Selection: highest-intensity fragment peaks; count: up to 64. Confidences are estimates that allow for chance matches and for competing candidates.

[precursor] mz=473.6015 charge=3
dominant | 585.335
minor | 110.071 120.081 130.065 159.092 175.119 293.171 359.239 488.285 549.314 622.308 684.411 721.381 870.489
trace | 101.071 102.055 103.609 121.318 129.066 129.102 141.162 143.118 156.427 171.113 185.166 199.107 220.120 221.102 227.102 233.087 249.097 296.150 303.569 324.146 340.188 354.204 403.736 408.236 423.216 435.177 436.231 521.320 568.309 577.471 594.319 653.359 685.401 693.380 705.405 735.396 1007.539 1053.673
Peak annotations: 175.119 -> y1 +R | 359.239 -> y3 +LA | 488.285 -> y4 +E | 585.335 -> y5 +P | 293.171 -> y5^2 | 684.411 -> y6 +V | 870.489 -> y7 +W | 1007.539 -> y8 +H | 568.309 -> y9^2 +Q | 653.359 -> y11^2 +GL | 171.113 -> b2 +LG | 549.314 -> b5 +LQH | 735.396 -> b6 +W | 143.118 -> a2 | 521.320 -> a5 | 199.107 -> PE-CO internal | 227.102 -> PE internal | 296.150 -> HW-CO internal | 324.146 -> HW internal | 340.188 -> PEL internal | 423.216 -> HWV internal | 436.231 -> GLQH internal | 101.071 -> Q immonium | 102.055 -> E immonium | 110.071 -> H immonium | 159.092 -> W immonium
Assignment: LGLQHWVPELAR
Confidence: high, 99%
Competing matches: nothing close
Elemental formula: C66H103N19O16; Precursor mass error: -0.2 ppm; Bonds covered: 10 of 11; Observed mass: 1417.783 Da; Cleavage: one end was not made by the enzyme

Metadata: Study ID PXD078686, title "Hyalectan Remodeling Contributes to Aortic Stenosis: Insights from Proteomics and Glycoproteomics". The sample comes from Homo sapiens. Peptides were produced with trypsin as the protease. Acquired on Q Exactive HF with HCD.